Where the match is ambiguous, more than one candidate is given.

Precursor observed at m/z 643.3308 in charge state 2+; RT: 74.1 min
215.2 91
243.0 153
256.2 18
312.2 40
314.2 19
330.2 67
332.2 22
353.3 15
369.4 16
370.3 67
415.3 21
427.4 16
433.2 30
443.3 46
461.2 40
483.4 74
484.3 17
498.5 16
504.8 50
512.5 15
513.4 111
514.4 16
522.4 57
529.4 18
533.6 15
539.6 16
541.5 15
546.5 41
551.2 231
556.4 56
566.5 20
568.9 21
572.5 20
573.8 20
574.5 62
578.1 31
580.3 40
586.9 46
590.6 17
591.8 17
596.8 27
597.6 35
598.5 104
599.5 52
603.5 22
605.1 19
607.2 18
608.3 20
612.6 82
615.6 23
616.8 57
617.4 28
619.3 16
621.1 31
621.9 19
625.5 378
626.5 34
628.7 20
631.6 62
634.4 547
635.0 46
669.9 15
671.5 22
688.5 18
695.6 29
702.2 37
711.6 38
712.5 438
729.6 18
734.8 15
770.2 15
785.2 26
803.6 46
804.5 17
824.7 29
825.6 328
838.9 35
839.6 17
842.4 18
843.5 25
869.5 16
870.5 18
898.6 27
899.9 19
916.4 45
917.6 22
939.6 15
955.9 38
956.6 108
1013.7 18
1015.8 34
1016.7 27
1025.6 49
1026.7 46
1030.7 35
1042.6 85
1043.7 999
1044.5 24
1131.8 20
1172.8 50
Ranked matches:
  IESMLNDINTK(+8) 0.99
PTMs: a heavy SILAC label on K11; Theoretical neutral mass: 1284.6475 Da; Precursor mass error: -0.4 ppm; Explained intensity: 56%; Backbone bonds with an ion: 10 of 10; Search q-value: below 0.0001; Precursor neutral mass: 1284.647 Da
Annotated peaks: 370.3 is y3, 483.4 is y4, 598.5 is y5, 712.5 is y6, 825.6 is y7, 956.6 is y8, 1043.7 is y9, 522.4 is y9²⁺, 586.9 is y10²⁺, 330.2 is b3, 574.5 is b5, 803.6 is b7, 1030.7 is b9, 1131.8 is b10, 1025.6 is y9-H2O, 513.4 is y9-H2O²⁺, 443.3 is b4-H2O, 556.4 is b5-H2O, 671.5 is b6-NH3, 898.6 is b8-H2O, 215.2 is a2, 634.4 is p-H2O²⁺, 484.3 is y4 M+1, 599.5 is y5 M+1, 804.5 is b7 M+1

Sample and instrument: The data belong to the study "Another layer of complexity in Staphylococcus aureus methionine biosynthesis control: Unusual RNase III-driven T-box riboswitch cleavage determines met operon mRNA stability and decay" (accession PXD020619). This one is from Staphylococcus aureus subsp. aureus str. Newman. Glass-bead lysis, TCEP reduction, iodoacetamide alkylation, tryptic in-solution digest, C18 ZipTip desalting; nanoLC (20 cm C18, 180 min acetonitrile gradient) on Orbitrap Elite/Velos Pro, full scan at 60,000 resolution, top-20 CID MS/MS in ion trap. Enzyme used for proteolysis: trypsin. The spectra were recorded with CID fragmentation. Low-resolution MS/MS; allow 0.5 m/z on fragment masses.